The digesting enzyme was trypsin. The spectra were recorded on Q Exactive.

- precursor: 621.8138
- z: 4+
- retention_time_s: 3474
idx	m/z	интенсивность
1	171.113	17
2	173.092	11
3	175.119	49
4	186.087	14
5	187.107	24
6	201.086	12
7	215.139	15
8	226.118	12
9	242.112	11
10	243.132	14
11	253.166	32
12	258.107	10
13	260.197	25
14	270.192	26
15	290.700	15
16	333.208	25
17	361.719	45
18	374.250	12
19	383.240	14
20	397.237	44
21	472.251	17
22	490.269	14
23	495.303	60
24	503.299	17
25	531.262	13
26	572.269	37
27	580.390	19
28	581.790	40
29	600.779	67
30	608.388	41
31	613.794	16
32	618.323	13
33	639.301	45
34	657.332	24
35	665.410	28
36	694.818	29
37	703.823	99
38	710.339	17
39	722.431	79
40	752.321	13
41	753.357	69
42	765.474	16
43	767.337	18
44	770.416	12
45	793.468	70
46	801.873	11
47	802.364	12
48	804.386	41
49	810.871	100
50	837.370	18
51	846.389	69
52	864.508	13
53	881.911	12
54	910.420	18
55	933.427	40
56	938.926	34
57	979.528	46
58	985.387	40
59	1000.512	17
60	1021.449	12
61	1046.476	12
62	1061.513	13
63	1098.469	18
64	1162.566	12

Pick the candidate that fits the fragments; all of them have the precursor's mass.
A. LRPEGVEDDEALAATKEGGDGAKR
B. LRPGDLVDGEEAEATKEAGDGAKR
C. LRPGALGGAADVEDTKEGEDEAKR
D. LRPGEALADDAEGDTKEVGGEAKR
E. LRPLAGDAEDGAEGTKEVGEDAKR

C fits best. Compare the matched b and y ions: 3 for A, 3 for B, 30 for C, 4 for D and 6 for E.

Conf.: confident
Explained peaks:
m/z 810.871: y14²⁺
m/z 703.823: y12²⁺
m/z 722.431: b8
m/z 793.468: b9
m/z 753.357: y13²⁺
m/z 846.389: y15²⁺
m/z 495.303: b5
m/z 175.119: y1
m/z 979.528: b11
m/z 361.719: b8²⁺
m/z 639.301: y11²⁺
m/z 397.237: b9²⁺
m/z 608.388: b6
m/z 804.386: y7
m/z 581.790: y10²⁺
m/z 933.427: y8
m/z 938.926: y18²⁺
m/z 253.166: b2-NH3
m/z 694.818: y12-H2O²⁺
m/z 665.410: b7
m/z 270.192: b2
m/z 333.208: b7²⁺
m/z 580.390: a6
m/z 910.420: y17²⁺
m/z 503.299: y4
m/z 171.113: internal LG
m/z 765.474: a9
m/z 490.269: b11²⁺
m/z 186.087: internal GGA
m/z 531.262: y9²⁺
m/z 1061.513: y9
m/z 864.508: b10
m/z 618.323: y5
m/z 1162.566: y10
m/z 802.364: y14-NH3²⁺
m/z 201.086: internal EA
m/z 226.118: internal PGA
m/z 881.911: y16²⁺
m/z 374.250: y3
m/z 173.092: internal EA-CO
m/z 258.107: internal AAD